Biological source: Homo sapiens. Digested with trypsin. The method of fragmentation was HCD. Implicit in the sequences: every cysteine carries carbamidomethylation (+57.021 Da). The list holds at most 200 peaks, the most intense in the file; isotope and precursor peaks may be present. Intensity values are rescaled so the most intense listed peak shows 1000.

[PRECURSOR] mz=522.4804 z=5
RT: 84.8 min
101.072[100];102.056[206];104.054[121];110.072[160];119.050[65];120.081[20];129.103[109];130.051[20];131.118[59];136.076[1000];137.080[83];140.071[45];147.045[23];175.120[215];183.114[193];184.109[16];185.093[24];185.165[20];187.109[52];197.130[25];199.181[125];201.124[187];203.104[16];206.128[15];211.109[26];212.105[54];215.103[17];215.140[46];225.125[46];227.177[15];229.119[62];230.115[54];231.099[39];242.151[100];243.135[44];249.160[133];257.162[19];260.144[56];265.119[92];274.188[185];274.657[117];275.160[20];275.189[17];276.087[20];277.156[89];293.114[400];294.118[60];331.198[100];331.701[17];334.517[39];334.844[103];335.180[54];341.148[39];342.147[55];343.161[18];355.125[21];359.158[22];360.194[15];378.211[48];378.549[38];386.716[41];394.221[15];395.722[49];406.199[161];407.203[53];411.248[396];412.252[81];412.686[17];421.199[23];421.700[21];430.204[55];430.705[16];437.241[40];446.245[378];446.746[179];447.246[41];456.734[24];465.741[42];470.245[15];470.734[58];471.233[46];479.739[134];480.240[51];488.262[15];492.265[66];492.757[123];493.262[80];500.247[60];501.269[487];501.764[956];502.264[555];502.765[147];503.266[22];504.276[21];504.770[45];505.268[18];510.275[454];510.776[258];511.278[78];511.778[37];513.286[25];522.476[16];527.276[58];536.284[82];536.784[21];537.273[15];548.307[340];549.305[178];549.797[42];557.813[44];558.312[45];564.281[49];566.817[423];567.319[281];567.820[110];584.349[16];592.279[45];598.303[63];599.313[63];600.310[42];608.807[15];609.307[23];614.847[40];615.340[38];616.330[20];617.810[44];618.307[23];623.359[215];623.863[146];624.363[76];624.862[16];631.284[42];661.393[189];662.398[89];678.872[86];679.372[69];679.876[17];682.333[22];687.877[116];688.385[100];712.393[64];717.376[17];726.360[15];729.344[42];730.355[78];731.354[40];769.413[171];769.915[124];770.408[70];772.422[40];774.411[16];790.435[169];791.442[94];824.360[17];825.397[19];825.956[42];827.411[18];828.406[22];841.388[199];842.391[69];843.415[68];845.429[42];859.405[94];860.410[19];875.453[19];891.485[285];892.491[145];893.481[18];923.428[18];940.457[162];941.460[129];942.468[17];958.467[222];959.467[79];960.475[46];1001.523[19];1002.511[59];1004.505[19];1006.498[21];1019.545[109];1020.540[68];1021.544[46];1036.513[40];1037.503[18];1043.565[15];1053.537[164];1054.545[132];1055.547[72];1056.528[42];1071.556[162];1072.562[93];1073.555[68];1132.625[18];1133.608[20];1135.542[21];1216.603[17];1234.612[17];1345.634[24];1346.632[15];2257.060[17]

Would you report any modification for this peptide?
No, nothing to report.

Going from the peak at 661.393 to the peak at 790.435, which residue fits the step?
With a residue mass of 129.043, glutamate (E) matches the gap of 129.042.

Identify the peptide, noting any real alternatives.
EVMKQQDVIYELIQTELHHVR
ID confidence: 99%

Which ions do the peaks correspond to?
Q immonium at 101.072; a1 at 102.056; M immonium at 104.054; H immonium at 110.072; Y immonium at 136.076; Y immonium 13C at 137.080; y1 at 175.120; int DV-CO at 187.109; int LI-CO at 199.181; a2 at 201.124; int TE-CO at 203.104; y3++ at 206.128; b2-H2O at 211.109; int QT-H2O at 212.105; int DV at 215.103; int EL-CO at 215.140; int EL-H2O at 225.125; int LI at 227.177; b2 at 229.119; int QT at 230.115; int TE at 231.099; int IQ at 242.151; int EL at 243.135; int IY-CO at 249.160; y2-NH3 at 257.162; int MK at 260.144; int YE-CO at 265.119; y2 at 274.188; y4++ at 274.657; y4++ 13C at 275.160; y2 13C at 275.189; int IY at 277.156; int YE at 293.114; int YE 13C at 294.118; y5++ at 331.198; y5++ 13C at 331.701; int QTE-H2O at 341.148; b3-H2O at 342.147; int QDV at 343.161; int QTE at 359.158; y9+++ at 378.211; y9+++ 13C at 378.549; y6-H2O++ at 386.716; y3-NH3 at 394.221; y6++ at 395.722; int IYE at 406.199; int IYE 13C at 407.203; y3 at 411.248; y3 13C at 412.252; b7-H2O++ at 421.199; b7-H2O++ 13C at 421.700; b7++ at 430.204; b7++ 13C at 430.705; y7-H2O++ at 437.241; y7++ at 446.245; y7++ 13C at 446.746; y7++ 13C2 at 447.246; b4-H2O at 470.245; b8-H2O++ at 470.734; b8-H2O++ 13C at 471.233; b8++ at 479.739; b8++ 13C at 480.240; int KQQD at 500.247; y8-H2O++ at 501.269; y8-NH3++ at 501.764; y8-NH3++ 13C at 502.264; y8-NH3++ 13C2 at 502.765; y8-NH3++ 13C3 at 503.266; int VIYE at 505.268; y8++ at 510.275; y8++ 13C at 510.776; y8++ 13C2 at 511.278; y8++ 13C3 at 511.778; parent^5 at 522.476; b9-H2O++ at 527.276; b9++ at 536.284; b9++ 13C at 536.784; y4 at 548.307; y4 13C at 549.305; y9-H2O++ at 557.813; y9-H2O++ 13C at 558.312; y9++ at 566.817; y9++ 13C at 567.319; y9++ 13C2 at 567.820; b5-H2O at 598.303; b10-H2O++ at 608.807; y10-NH3++ at 614.847; b10++ at 617.810; b10++ 13C at 618.307; y10++ at 623.359; y10++ 13C at 623.863; y10++ 13C2 at 624.363; y10++ 13C3 at 624.862; y5 at 661.393; y5 13C at 662.398; y11-H2O++ at 678.872; y11-H2O++ 13C at 679.372; y11-H2O++ 13C2 at 679.876; b11++ at 682.333; y11++ at 687.877; y11++ 13C at 688.385; b6-H2O at 726.360; y12++ at 769.413; y12++ 13C at 769.915; y6-H2O at 772.422; y6 at 790.435; y6 13C at 791.442; y13++ at 825.956; b7-H2O at 841.388; b7-H2O 13C at 842.391; b7 at 859.405; b7 13C at 860.410; y7 at 891.485; y7 13C at 892.491; b8-H2O at 940.457; b8-H2O 13C at 941.460; b8-H2O 13C2 at 942.468; b8 at 958.467; b8 13C at 959.467; b8 13C2 at 960.475; y8-H2O at 1001.523; y8-NH3 at 1002.511; y8 at 1019.545; y8 13C at 1020.540; y8 13C2 at 1021.544; a9 at 1043.565; b9-H2O at 1053.537; b9-H2O 13C at 1054.545; b9-H2O 13C2 at 1055.547; b9 at 1071.556; b9 13C at 1072.562; y9 at 1132.625; b10-H2O at 1216.603; b10 at 1234.612

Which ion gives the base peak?
m/z 136.076 is Y immonium: the immonium ion of tyrosine.

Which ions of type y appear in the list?
y1, y2, y3, y4, y5, y6, y7, y8, y9, y10, y11, y12 and y13.

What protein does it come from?
Rho guanine nucleotide exchange factor 2 (ARHGEF2, Q92974), residues 232 to 252.